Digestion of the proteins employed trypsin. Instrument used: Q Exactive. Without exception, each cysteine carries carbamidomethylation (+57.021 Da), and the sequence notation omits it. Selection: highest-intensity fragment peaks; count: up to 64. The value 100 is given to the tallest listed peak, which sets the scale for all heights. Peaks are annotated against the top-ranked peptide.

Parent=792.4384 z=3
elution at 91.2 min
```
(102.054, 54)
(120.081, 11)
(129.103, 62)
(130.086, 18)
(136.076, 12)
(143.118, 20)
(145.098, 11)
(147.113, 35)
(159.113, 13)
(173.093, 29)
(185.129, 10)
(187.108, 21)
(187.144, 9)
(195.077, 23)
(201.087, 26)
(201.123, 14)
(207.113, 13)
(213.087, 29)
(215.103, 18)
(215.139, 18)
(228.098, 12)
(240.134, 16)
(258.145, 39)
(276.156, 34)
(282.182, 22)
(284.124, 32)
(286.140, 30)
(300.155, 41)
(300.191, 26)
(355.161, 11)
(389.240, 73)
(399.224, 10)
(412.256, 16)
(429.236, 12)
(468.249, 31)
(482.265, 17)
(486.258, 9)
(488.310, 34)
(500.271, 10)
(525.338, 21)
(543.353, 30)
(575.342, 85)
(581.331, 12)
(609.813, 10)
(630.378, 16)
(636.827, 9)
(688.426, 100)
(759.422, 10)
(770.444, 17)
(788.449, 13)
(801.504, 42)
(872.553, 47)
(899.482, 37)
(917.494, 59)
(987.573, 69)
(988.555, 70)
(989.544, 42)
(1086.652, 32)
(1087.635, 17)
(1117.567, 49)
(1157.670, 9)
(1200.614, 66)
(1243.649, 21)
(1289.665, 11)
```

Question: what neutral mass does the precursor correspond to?
Applying (m/z − 1.00728) × 3 yields 2374.293 Da.

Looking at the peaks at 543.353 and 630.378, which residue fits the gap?
The residue mass of serine (S) is 87.032, which matches the gap of 87.025.

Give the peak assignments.
m/z 688.426: y6
m/z 575.342: y5
m/z 389.240: y3
m/z 987.573: y9
m/z 1200.614: b12-18
m/z 129.103: y1-18
m/z 917.494: b9
m/z 102.054: immonium E
m/z 1117.567: b11
m/z 872.553: y8
m/z 801.504: y7
m/z 300.155: int(DAI)
m/z 258.145: y2-18
m/z 899.482: b9-18
m/z 147.113: y1
m/z 488.310: y4
m/z 276.156: y2
m/z 1086.652: y10
m/z 286.140: int(AVD)
m/z 543.353: b5
m/z 173.093: int(TA)
m/z 201.087: int(EA)
m/z 300.191: int(ISV)
m/z 282.182: int(ISV-18)
m/z 525.338: b5-18
m/z 187.108: int(SV)
m/z 130.086: y1-17
m/z 215.139: int(LT)
m/z 215.103: int(VD)
m/z 770.444: b8-18
m/z 412.256: b4-18
m/z 630.378: b6
m/z 201.123: int(SL)
m/z 788.449: b8
m/z 159.113: int(SV-28)
m/z 429.236: int(SVLE)
m/z 145.098: int(TA-28)
m/z 1289.665: b13
m/z 609.813: b12^2
m/z 399.224: int(VDAI)
m/z 185.129: int(AI)
m/z 1157.670: y11
m/z 636.827: b13-17^2
m/z 486.258: b10-17^2
m/z 187.144: int(LT-28)

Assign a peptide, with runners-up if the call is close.
KSLTISGTEAETAVDAIISVLEK (secure)

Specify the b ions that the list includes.
b5, b6, b8, b9, b11, b12 and b13.

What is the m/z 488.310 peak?
The ion observed at m/z 488.310 is y4. It represents the last 4 residues (VLEK), charge 1+.

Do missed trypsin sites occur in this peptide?
1 found, after K1.

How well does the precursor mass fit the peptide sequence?
The m/z should be 792.4354 in theory, so the error is +3.8 ppm.